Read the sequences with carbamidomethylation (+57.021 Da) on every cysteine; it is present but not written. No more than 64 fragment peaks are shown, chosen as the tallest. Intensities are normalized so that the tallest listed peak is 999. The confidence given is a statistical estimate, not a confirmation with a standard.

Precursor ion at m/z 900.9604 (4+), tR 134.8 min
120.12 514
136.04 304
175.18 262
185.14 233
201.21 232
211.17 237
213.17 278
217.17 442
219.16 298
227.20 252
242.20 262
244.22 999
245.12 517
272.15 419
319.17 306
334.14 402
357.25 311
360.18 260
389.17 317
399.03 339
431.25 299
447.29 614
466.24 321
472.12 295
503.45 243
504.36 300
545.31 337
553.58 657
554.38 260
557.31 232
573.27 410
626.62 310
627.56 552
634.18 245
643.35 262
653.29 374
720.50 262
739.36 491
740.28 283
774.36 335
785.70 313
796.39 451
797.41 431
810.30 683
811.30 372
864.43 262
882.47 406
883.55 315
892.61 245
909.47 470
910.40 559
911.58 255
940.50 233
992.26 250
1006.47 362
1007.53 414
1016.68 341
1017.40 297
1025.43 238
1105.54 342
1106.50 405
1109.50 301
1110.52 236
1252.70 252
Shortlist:
1) DNRPVTLPIVFADMPDLAQQQAASIVASWFGSR (90%)
Modified residues: none
Formula: C161H250N44O48S
Monoisotopic mass: 3599.8195 Da
Matched intensity: 34%
Cleavages seen: 15 of 32
Stretches of unproven order: D1-P4, V5-L7, A12-M14, P15-D16, L17-A23, S24-I25, S28-W29, G31-S32
Identified fragments: 120.12: F immonium; 175.18: y1; 242.20: b4++; 319.17: y3; 447.29: b8++; 466.24: y4; 634.18: y5-H2O; 739.36: y6; 740.28: y6 M+1; 796.39: b7; 810.30: y7; 811.30: y7 M+1; 909.47: y8; 910.40: y17++; 1006.47: b9; 1016.68: y19++; 1105.54: b10; 1109.50: y10; 1110.52: y10 M+1; 1252.70: b11

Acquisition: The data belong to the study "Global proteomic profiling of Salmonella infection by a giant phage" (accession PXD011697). The sample material stems from Salmonella phage SPN3US. Sample details: material: cells; medium: M9CA medium with glucose. Cleaved with trypsin. For these measurements the instrument was Orbitrap Fusion Lumos. The fragment scans are low resolution (about ±0.5 m/z).